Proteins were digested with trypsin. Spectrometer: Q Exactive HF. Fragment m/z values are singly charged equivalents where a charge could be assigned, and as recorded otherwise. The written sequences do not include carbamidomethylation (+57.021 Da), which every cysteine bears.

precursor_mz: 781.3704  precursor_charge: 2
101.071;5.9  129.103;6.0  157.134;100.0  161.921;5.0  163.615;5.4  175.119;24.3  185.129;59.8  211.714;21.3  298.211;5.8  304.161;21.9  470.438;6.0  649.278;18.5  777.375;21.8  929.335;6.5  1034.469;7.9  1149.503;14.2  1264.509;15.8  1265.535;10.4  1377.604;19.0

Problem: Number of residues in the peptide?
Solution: 13 residues long.

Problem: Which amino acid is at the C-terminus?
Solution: R, that is, arginine.

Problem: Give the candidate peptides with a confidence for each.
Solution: AIIDDQEKSEEER (near certain, 99%)

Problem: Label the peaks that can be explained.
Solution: 175.119 y1; 304.161 y2; 649.278 y5; 777.375 y6; 1034.469 y8; 1149.503 y9; 1264.509 y10; 1377.604 y11; 185.129 b2; 298.211 b3; 157.134 a2; 101.071 immonium Q

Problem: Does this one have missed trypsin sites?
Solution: The sequence shows 1: after K8.